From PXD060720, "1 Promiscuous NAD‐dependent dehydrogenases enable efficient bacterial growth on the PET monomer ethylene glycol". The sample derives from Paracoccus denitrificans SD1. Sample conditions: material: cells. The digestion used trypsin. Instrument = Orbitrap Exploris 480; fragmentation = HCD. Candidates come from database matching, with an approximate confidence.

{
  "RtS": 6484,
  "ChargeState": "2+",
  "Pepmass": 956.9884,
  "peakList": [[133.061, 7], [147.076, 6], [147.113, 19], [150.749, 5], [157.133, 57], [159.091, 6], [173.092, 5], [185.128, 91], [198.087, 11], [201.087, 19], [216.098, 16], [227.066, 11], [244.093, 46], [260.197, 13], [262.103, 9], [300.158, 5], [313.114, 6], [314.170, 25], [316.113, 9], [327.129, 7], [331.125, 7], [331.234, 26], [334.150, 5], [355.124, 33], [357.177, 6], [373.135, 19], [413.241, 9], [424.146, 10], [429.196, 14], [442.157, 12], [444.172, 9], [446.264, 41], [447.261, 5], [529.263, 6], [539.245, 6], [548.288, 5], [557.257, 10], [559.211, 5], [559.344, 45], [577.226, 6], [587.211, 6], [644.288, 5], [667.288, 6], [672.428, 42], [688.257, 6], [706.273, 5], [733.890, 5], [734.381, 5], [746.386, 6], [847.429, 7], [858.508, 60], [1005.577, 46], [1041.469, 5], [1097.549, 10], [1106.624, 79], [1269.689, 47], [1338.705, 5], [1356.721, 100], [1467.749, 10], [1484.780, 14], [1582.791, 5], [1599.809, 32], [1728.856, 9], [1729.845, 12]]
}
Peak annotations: 147.113 is y1, 157.133 is a2, 159.091 is imm W, 173.092 is AE-CO internal, 185.128 is b2, 198.087 is QS-H2O internal, 201.087 is AE internal, 216.098 is QS internal, 244.093 is N[Deamidated]Q internal, 260.197 is y2, 300.158 is LDA internal, 313.114 is N[Deamidated]QS-H2O internal, 314.170 is b3, 316.113 is AEN[Deamidated] internal, 331.125 is N[Deamidated]QS internal, 331.234 is y3, 355.124 is EN[Deamidated]Q-H2O internal, 373.135 is EN[Deamidated]Q internal, 413.241 is LLDA internal, 429.196 is b4, 444.172 is AEN[Deamidated]Q internal, 446.264 is y4, 529.263 is a5, 539.245 is b5-H2O, 548.288 is TFWL internal, 557.257 is b5, 559.344 is y5, 644.288 is b6, 672.428 is y6, 733.890 is y12-H2O²⁺, 734.381 is y12-NH3²⁺, 858.508 is y7, 1005.577 is y8, 1106.624 is y9, 1269.689 is y10, 1338.705 is y11-H2O, 1356.721 is y11, 1467.749 is y12-NH3, 1484.780 is y12, 1582.791 is y13-NH3, 1599.809 is y13, 1728.856 is y14, 1729.845 is y14+i
Best match: LAEN[Deamidated]QSYTFWLLDAIK (confidence 99%)
Molecular formula: C90H133N19O27 | Calculated monoisotopic mass: 1911.9618 Da | Share of listed intensity explained: 88% | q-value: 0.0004 | Observed mass: 1911.962 Da | Residues the ladder does not order: L1-A2